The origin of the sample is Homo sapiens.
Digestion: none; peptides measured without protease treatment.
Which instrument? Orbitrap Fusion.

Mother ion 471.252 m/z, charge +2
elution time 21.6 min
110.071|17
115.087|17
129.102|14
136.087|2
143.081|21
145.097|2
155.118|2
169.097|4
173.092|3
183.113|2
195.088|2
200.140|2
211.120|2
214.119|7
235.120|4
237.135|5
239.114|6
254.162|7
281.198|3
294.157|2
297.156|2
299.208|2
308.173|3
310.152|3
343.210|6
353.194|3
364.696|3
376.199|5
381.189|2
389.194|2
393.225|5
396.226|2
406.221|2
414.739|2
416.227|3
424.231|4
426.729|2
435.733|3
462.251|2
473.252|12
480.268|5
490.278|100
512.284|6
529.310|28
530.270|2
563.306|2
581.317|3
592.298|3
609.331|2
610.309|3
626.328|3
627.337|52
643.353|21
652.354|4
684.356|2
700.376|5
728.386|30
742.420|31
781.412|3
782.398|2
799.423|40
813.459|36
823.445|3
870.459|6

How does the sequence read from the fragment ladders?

Precursor: m/z 471.252; charge: 2+; neutral mass: 940.489 Da.

y-ion series, C-terminus onward, starting at 19.018 (water plus a proton):
y? 393.225: +374.207 = a gap, left open
y? 490.278: +97.053 = P
y? 627.337: +137.059 = H
y? 728.386: +101.049 = T
y? 799.423: +71.037 = A
y? 870.459: +71.036 = A
Between the last y ion and the whole peptide (MH+): 71.04 = A

b ladder from the N-terminus, baseline proton = 1.007:
b2 143.081: +142.074 = a mass that would fit A + A
b3 214.119: +71.038 = A

Result: AAATHP[gap 374.207], incomplete where a mass is shown.

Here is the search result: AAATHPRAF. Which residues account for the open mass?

RAF accounts for the 374.207 gap (calc. 374.207).
The whole peptide comes to 940.488 Da, against 940.489 measured.

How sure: 99%
Marked peaks:
- 110.071: immonium H
- 115.087: a2
- 143.081: b2
- 145.097: int. AT-CO
- 173.092: int. AT
- 211.120: int. TH-CO
- 214.119: b3
- 235.120: int. HP
- 239.114: int. TH
- 254.162: int. PR
- 297.156: b4-H2O
- 310.152: int. ATH
- 353.194: b7++
- 364.696: y6++
- 376.199: y3-NH3
- 381.189: int. AATH
- 393.225: y3
- 426.729: y8-H2O++
- 435.733: y8++
- 462.251: parent-H2O++
- 473.252: y4-NH3
- 490.278: y4
- 610.309: y5-NH3
- 627.337: y5
- 728.386: y6
- 781.412: y7-H2O
- 782.398: y7-NH3
- 799.423: y7
- 870.459: y8
Probably co-isolated: KAVNPGRSL, charge 2, m/z 471.28; its peaks: b2 200.140, b3 299.208, y5 529.310, y6 643.353, y7 742.420, y8 813.459